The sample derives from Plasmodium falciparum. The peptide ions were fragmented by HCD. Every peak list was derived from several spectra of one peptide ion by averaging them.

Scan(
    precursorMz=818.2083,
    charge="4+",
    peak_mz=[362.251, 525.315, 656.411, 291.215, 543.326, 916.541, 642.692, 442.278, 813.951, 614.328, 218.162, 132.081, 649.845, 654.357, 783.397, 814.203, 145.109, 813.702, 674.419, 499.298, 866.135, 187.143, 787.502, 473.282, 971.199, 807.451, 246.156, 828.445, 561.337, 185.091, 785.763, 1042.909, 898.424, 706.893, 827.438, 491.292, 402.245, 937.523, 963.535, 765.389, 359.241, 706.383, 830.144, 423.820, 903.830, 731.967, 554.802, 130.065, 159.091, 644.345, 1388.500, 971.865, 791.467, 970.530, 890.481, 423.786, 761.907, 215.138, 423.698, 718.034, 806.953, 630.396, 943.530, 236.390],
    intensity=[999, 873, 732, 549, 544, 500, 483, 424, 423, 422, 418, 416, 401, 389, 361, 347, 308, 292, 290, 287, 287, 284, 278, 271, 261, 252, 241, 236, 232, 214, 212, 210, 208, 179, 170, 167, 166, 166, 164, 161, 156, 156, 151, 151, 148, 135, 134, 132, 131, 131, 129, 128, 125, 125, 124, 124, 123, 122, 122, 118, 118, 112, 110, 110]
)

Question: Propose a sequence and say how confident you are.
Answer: (itraq4)-TITTILEWLEK(itraq4)NQLAGK(itraq4)DEYEAK(itraq4)
ID confidence: firm

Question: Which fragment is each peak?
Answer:
m/z 291.22: y1 +K(itraq4)
m/z 362.25: y2 +A
m/z 491.29: y3 +E
m/z 654.36: y4 +Y
m/z 783.40: y5 +E
m/z 898.42: y6 +D
m/z 614.33: y8^2 +GK(itraq4)
m/z 649.85: y9^2 +A
m/z 706.38: y10^2 +L
m/z 827.44: y12^2 +NQ
m/z 963.54: y13^2 +K(itraq4)
m/z 642.69: y13^3
m/z 828.45: y17^3
m/z 866.14: y18^3 +L
m/z 903.83: y19^3 +I
m/z 971.20: y21^3 +TT
m/z 246.16: b1 +(itraq4)-T
m/z 359.24: b2 +I
m/z 561.34: b4 +TT
m/z 674.42: b5 +I
m/z 787.50: b6 +L
m/z 916.54: b7 +E
m/z 791.47: b17^3
m/z 473.28: y3-H2O
m/z 765.39: y5-H2O
m/z 761.91: y11-NH3^2
m/z 442.28: b3-H2O
m/z 543.33: b4-H2O
m/z 656.41: b5-H2O
m/z 218.16: a1
m/z 813.70: parent-H2O^4
m/z 813.95: parent-NH3^4
m/z 187.14: int IT-CO
m/z 215.14: int IT
m/z 402.25: int EK(itraq4)
m/z 644.35: int EK(itraq4)NQ
m/z 159.09: imm(W)
m/z 145.11: cleaved tag
m/z 706.89: y10^2 iso1
m/z 814.20: parent-NH3^4 iso1